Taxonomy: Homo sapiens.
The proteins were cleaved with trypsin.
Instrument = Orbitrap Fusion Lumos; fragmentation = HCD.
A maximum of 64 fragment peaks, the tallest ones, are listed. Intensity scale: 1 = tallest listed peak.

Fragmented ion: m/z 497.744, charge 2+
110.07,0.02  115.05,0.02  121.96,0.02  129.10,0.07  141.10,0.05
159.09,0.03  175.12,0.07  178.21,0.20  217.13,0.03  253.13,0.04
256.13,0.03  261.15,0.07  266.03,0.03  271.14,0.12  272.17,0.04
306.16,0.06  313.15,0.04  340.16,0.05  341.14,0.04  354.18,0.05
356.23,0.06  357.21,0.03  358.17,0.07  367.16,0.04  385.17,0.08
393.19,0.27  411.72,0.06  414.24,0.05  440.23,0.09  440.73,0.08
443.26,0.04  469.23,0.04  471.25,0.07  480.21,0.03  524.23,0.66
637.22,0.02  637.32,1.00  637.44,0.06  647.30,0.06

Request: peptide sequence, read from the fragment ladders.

Since the precursor at m/z 497.744 has charge 2+, its neutral mass is 993.473 Da.

In the y series, reading runs from the C-terminus and begins at water plus a proton (19.018):
y1 175.12: +156.10 = R
y2 306.16: +131.04 = M
y3 393.19: +87.03 = S
y4 524.23: +131.04 = M
y5 637.32: +113.09 = L/I
Gap between the last y ion and the whole peptide (MH+): 357.16 = unidentified residues

b ladder, starting at 1.007 for a proton, read from the N-terminus:
b? 358.17: +357.16 = unidentified residues
b? 471.25: +113.08 = L/I

Putting the steps together: (357.16 Da)LMSMR. This is not a full sequence. Any L could be I.

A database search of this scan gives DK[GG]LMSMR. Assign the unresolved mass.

- DK[GG]: calculated 357.165, observed 357.16
Peptide mass: 993.474 Da (calculated).

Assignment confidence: 0.99
Fragment annotation:
mz,ion
175.12,y1
306.16,y2
340.16,b2-18
341.14,b2-17
356.23,internal K[GG]L
358.17,b2
393.19,y3
440.23,y6(2+)
443.26,a3
471.25,b3
524.23,y4
637.32,y5